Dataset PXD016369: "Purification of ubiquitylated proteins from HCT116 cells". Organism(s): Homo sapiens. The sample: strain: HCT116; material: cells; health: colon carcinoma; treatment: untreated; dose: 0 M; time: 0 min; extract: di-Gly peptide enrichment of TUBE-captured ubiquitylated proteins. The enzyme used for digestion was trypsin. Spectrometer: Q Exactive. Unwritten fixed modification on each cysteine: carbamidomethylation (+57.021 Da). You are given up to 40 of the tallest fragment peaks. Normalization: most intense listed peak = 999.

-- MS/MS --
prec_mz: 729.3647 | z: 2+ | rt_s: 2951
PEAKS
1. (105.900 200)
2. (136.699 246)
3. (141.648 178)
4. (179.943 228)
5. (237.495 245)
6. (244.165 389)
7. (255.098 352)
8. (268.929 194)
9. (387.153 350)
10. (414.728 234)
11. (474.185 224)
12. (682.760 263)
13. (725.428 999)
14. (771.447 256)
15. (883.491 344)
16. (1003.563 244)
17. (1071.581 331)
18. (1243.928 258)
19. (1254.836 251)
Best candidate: [+42.0106]-TENSTSAPAAK[+114.0429]PK 90%
Molecular formula: C60H100N18O24 | Mass error: -0.6 ppm | Backbone bonds with an ion: 5 of 12 | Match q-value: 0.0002 | From protein: Histone H1.0 (H1-0, P07305) | Neutral mass: 1456.715 Da | Stretches of unproven order: T1-N3, S6-A7, P8-K11, P12-K13
Ion assignments:
244.17: y2
255.10: b2-H2O
387.15: b3
474.19: b4
725.43: y6
883.49: y8
1071.58: y10